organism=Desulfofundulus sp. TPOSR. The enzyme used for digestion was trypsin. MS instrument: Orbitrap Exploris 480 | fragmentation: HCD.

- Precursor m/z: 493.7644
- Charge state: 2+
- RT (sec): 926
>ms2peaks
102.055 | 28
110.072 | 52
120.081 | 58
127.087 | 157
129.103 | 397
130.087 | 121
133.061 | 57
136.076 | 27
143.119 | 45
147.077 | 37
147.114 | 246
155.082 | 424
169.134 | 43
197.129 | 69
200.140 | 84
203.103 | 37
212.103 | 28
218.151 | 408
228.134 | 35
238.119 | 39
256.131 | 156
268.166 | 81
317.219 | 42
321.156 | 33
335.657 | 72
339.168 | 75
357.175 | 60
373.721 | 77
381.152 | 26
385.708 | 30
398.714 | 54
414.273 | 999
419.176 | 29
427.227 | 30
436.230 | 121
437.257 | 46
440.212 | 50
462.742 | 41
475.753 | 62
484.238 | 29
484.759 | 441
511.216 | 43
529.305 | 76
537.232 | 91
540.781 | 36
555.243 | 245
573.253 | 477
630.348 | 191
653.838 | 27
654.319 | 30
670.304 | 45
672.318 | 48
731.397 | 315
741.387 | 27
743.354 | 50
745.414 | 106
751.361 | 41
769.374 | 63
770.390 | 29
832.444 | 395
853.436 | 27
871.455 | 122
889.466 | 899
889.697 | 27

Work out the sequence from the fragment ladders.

Precursor (2+) at m/z 493.7644: neutral mass 985.514 Da.

Take water plus a proton (19.018) as the start and read the y series from the C-terminus:
y1 147.114: +128.096 = K
y2 218.151: +71.037 = A
y3 317.219: +99.068 = V
y4 414.273: +97.054 = P
y5 529.305: +115.032 = D
y6 630.348: +101.043 = T
y7 731.397: +101.049 = T
y8 832.444: +101.047 = T
y9 889.466: +57.022 = G
What is left from the last y ion to MH+: 97.06 = P

Start at 1.007 (a proton) and follow the b series from the N-terminus:
b2 155.082: +154.075 = possibly G + P
b3 256.131: +101.049 = T
b4 357.175: +101.044 = T
b6 573.253: +216.078 = possibly C + L/I, or D + T, or E + S
b7 670.304: +97.051 = P
b8 769.374: +99.070 = V
Whole peptide (MH+, less water) minus the last b ion: 199.14 = possibly A + K

The spectrum matches PGTTTDPVAK, whose calculated mass is 985.508 Da.

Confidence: confident
Fragment annotation: 147.11 (y1); 218.15 (y2); 317.22 (y3); 414.27 (y4); 529.31 (y5); 630.35 (y6); 731.40 (y7); 832.44 (y8); 889.47 (y9); 155.08 (b2); 256.13 (b3); 357.18 (b4); 573.25 (b6); 670.30 (b7); 769.37 (b8); 129.10 (y1-H2O); 130.09 (y1-NH3); 200.14 (y2-H2O); 871.46 (y9-H2O); 436.23 (y9-H2O²⁺); 238.12 (b3-H2O); 339.17 (b4-H2O); 440.21 (b5-H2O); 555.24 (b6-H2O); 751.36 (b8-H2O); 127.09 (a2); 228.13 (a3); 484.76 (prec-H2O²⁺); 169.13 (int. PV-CO); 197.13 (int. PV); 203.10 (int. TT); 268.17 (int. PVA); 419.18 (int. TTTD)